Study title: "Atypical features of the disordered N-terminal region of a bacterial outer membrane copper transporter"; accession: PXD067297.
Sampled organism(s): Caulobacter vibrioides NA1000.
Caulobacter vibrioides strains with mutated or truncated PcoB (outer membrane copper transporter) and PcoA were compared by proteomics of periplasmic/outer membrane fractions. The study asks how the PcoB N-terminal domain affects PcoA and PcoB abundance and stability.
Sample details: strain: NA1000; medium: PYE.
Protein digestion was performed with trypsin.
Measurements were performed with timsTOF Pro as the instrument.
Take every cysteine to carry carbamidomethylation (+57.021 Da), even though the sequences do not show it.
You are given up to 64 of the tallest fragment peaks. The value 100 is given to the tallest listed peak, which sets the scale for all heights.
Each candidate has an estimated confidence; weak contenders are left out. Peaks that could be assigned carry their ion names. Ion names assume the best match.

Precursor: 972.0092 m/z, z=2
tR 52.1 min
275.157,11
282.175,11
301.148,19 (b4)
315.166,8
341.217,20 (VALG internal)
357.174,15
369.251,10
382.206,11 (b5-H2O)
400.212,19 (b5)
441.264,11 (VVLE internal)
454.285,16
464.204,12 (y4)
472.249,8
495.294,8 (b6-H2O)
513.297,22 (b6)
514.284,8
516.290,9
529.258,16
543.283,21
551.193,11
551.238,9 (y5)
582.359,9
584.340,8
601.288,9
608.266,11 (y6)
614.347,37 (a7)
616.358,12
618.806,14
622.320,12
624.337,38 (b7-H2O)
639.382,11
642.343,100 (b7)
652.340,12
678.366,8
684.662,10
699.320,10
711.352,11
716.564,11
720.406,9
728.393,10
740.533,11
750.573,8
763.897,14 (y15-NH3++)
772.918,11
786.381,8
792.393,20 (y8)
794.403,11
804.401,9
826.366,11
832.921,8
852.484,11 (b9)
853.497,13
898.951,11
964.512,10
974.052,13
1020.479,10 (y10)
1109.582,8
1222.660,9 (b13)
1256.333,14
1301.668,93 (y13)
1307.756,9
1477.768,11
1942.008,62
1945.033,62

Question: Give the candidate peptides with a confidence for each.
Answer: GGSVVLEPLAQ[Deamidated]VALGSDSSR (prob. 98%)

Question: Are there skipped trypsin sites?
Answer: There are none.

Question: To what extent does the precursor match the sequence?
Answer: Theoretical m/z 972.0076; mass error +1.6 ppm.

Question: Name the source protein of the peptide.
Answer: LPS-assembly protein LptD (lptD, A0A0H3CA88), residues 551 to 570.

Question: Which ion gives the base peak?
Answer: What appears at m/z 642.343 is b7, namely the first 7 residues (GGSVVLE), charge 1+.